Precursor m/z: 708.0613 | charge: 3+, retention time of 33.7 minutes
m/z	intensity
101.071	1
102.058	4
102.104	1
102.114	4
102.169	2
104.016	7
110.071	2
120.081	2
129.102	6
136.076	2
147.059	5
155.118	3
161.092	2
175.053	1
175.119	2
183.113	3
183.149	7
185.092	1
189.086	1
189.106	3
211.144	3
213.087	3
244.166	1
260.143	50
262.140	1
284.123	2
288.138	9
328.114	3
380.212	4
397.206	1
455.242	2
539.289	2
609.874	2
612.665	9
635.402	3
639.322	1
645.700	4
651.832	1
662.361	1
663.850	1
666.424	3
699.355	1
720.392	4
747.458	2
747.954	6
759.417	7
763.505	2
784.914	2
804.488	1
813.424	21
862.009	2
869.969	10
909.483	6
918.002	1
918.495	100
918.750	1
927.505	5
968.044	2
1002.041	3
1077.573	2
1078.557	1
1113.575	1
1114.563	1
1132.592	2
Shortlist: {"TSPDDIYLGGNLIKPLHLR": "90%"}
PTMs: none
Monoisotopic mass: 2121.1582 Da
Mass error: +1.8 ppm
From protein: Transcription termination factor Rho (rho, B2UR37)
Residues: 133-151
Species: Akkermansia muciniphila
Observed mass: 2121.162 Da
Residues whose order the peaks leave open: T1-S2, P3-I6, Y7-I13, P15-H17
Ions assigned:
| m/z | ion |
|---|---|
| 110.071 | H immonium |
| 136.076 | Y immonium |
| 161.092 | a2+ |
| 175.119 | y1+ |
| 189.086 | b2+ |
| 635.402 | y5+ |
| 747.458 | y13++ |
| 763.505 | y6+ |
| 909.483 | b17-NH3++ |
| 918.002 | b17++ |
| 1002.041 | y18-H2O++ |

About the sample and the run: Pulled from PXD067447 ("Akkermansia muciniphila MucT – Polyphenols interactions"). The sample was sourced from Akkermansia muciniphila ATCC BAA-835. Proteins were subjected to digestion with trypsin. MS2 spectra: HCD, acquired on Orbitrap Exploris 480.